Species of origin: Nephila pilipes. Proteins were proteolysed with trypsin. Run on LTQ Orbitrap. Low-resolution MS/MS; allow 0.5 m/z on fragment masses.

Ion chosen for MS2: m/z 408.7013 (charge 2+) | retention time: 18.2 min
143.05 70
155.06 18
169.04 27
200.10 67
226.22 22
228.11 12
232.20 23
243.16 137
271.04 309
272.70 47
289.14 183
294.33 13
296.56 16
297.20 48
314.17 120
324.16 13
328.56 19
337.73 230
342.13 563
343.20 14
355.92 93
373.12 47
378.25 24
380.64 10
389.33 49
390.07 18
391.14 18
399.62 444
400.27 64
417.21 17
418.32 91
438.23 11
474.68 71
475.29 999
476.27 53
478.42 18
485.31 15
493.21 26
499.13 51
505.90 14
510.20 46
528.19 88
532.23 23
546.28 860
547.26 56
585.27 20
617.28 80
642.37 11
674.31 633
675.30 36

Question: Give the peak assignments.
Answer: b(2) (143.05), b(3) (200.10), y(2) (232.20), a(4) (243.16), b(4) (271.04), y(3) (289.14), a(5) (314.17), y(8) 2+ (337.73), b(5) (342.13), y(9) 2+ (373.12), parent-H2O 2+ (399.62), y(4) (418.32), y(5) (475.29), y(5) 13C (476.27), b(7)-H2O (510.20), b(7) (528.19), y(6) (546.28), y(6) 13C (547.26), b(8) (585.27), y(7) (617.28), y(8) (674.31), y(8) 13C (675.30)

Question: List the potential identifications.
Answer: AAGAAGEGGR (0.99)

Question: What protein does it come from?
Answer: Major ampullate spidroin 3C variant 1 (MaSp3C1, A0A8X6USJ2), residues 1877 to 1886 (other genes whose proteins hold it: 1).

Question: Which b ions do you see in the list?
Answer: b2, b3, b4, b5, b7 and b8.